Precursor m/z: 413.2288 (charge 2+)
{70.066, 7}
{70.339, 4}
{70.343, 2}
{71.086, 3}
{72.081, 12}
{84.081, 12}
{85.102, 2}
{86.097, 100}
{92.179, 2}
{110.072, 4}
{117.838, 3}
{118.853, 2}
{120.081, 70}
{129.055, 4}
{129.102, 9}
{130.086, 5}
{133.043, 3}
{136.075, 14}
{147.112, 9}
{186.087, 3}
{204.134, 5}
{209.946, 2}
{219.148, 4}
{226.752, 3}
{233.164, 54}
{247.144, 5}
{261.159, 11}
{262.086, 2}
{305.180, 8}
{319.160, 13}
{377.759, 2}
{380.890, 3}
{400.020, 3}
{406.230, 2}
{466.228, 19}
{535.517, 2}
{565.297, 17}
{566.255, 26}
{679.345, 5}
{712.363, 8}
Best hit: LFVFGDK
Assignment confidence: very high, 98%
Molecular formula: C41H60N8O10; Calculated monoisotopic mass: 824.4432 Da; Explained intensity: 76%; Cleavages seen: 5 of 6; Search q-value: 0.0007; Taxon: Flavobacterium johnsoniae; Precursor neutral mass: 824.443 Da; Order taken from the database: G5-D6
Marked peaks:
72.081 → Imm-V
84.081 → Imm-K-NH3
86.097 → Imm-L/I
120.081 → Imm-F
129.102 → y1-H2O
130.086 → y1-NH3
147.112 → y1
219.148 → int FV-CO
233.164 → a2
247.144 → int FV
261.159 → b2
319.160 → y3
466.228 → y4
565.297 → y5
679.345 → b6
712.363 → y6

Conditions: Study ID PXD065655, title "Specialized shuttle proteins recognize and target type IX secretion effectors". Organism of origin: Flavobacterium johnsoniae. Recorded for this sample: strain: CJ1827 (streptomycin-resistant derivative of ATCC 17061); material: cell lysate; medium: Casitone Yeast Extract (CYE); extract: anti-GFP co-immunoprecipitation after DSSO cross-linking. The digesting enzyme was trypsin. The experiment used Q Exactive Plus as its mass spectrometer. Note that fragments of known charge are reported as if singly charged.